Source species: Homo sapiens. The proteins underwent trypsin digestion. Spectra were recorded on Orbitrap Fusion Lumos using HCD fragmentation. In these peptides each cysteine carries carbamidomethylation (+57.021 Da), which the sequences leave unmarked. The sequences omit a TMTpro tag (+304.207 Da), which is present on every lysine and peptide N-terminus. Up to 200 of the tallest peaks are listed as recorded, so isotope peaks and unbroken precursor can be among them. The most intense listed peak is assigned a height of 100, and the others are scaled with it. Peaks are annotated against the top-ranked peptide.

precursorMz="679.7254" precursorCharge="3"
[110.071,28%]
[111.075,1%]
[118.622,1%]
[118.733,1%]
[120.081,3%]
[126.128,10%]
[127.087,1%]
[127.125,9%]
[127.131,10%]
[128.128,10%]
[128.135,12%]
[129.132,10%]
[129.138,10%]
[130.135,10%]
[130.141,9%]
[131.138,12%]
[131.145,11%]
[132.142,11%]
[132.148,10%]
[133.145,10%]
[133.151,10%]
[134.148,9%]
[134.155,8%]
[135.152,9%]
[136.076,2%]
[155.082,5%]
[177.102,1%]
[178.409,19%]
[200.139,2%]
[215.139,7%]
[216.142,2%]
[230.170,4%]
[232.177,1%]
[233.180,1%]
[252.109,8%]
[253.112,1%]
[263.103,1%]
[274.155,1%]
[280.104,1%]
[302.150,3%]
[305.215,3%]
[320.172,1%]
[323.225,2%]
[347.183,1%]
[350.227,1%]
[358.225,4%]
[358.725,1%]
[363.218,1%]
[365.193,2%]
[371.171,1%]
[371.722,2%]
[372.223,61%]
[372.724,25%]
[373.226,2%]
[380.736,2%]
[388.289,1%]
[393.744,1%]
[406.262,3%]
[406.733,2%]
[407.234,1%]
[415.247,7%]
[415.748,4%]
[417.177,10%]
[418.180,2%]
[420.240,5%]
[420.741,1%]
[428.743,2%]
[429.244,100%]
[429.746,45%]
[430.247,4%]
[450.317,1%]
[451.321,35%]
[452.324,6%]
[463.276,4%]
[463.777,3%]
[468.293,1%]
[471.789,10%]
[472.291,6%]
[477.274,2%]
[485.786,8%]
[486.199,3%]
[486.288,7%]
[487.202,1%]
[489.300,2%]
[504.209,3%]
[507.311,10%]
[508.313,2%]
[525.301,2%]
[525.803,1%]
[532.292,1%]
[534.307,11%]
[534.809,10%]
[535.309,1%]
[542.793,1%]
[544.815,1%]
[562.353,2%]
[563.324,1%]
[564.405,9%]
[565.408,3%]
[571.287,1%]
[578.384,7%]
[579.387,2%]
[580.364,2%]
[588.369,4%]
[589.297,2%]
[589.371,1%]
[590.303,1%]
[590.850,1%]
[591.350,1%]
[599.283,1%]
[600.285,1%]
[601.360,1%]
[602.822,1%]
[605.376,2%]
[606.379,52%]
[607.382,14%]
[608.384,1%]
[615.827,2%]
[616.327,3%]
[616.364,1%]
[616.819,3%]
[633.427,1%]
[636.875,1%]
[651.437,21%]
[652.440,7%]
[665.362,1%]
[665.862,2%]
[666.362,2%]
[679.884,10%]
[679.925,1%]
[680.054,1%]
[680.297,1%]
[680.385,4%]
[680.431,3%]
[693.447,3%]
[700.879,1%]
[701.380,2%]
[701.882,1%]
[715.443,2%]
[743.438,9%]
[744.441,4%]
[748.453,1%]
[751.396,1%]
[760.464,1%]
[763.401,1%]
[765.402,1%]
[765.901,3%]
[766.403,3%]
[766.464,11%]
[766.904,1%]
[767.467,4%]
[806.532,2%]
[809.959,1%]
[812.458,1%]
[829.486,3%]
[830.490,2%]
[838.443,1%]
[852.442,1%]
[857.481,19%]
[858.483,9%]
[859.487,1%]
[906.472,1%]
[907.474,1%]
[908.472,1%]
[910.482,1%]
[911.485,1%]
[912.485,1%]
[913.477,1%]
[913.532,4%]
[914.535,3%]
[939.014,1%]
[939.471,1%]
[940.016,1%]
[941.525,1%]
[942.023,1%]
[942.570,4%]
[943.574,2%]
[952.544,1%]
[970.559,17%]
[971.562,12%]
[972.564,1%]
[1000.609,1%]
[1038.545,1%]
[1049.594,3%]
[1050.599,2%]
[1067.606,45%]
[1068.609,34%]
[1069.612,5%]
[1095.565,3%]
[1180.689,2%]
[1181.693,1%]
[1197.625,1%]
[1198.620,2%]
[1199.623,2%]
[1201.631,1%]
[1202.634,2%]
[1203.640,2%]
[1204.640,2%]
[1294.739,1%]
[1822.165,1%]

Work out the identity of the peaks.
| m/z | ion |
|---|---|
| 429.24 | b5++ |
| 372.22 | b4++ |
| 606.38 | b3 |
| 429.75 | b5++ 13C |
| 451.32 | y1 |
| 110.07 | H immonium |
| 372.72 | b4++ 13C |
| 651.44 | y3 |
| 857.48 | b5 |
| 970.56 | b6 |
| 607.38 | b3 13C |
| 131.14 | tag reporter |
| 971.56 | b6 13C |
| 128.14 | tag reporter |
| 131.15 | tag reporter |
| 766.46 | y4 |
| 132.14 | tag reporter |
| 534.31 | b7++ |
| 129.14 | tag reporter |
| 507.31 | b2 |
| 132.15 | tag reporter |
| 127.13 | tag reporter |
| 417.18 | int(PGFD) |
| 130.14 | tag reporter |
| 133.15 | tag reporter |
| 126.13 | tag reporter |
| 133.15 | tag reporter |
| 129.13 | tag reporter |
| 534.81 | b7++ 13C |
| 128.13 | tag reporter |
| 130.14 | tag reporter |
| 134.15 | tag reporter |
| 858.48 | b5 13C |
| 127.13 | tag reporter |
| 564.41 | y2 |
| 743.44 | b4 |
| 135.15 | tag reporter |
| 134.16 | tag reporter |
| 485.79 | b6++ |
| 252.11 | int(HN) |
| 652.44 | y3 13C |
| 578.38 | a3 |
| 486.29 | b6++ 13C |
| 452.32 | y1 13C |
| 155.08 | int(PG) |
| 420.24 | b5-H2O++ |
| 588.37 | b3-H2O |
| 744.44 | b4 13C |
| 430.25 | b5++ 13C2 |
| 913.53 | y5 |
| 942.57 | a6 |
| 767.47 | y4 13C |
| 829.49 | a5 |
| 305.22 | cleaved tag |
| 504.21 | int(PGFDS) |
| 406.26 | b1 |
| 914.54 | y5 13C |
| 302.15 | int(PGF) |
| 565.41 | y2 13C |
| 120.08 | F immonium |
| 943.57 | a6 13C |
| 418.18 | int(PGFD) 13C |
| 508.31 | b2 13C |
| 477.27 | b6-NH3++ |
| 373.23 | b4++ 13C2 |
| 489.30 | b2-H2O |
| 715.44 | a4 |
| 365.19 | int(HNI) |
| 830.49 | a5 13C |
| 1180.69 | y8 |
| 579.39 | a3 13C |
| 589.37 | b3-H2O 13C |
| 111.08 | H immonium 13C |
| 608.38 | b3 13C2 |
| 972.56 | b6 13C2 |
| 535.31 | b7++ 13C2 |
| 859.49 | b5 13C2 |
| 1181.69 | y8 13C |
| 590.85 | y8++ |
| 253.11 | int(HN) 13C |
| 591.35 | y8++ 13C |
| 127.09 | int(PG-CO) |
| 748.45 | y4-H2O |
| 633.43 | y3-H2O |
| 1294.74 | y9 |
| 263.10 | int(FD) |
| 363.22 | b4-H2O++ |
| 420.74 | b5-H2O++ 13C |

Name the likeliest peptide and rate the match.
TTVHNIPGFDSIK (prob. 99%)

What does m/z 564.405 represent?
m/z 564.405: y2, the last 2 residues (IK), charge 1+.

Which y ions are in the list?
y1, y2, y3, y4, y5, y8 and y9.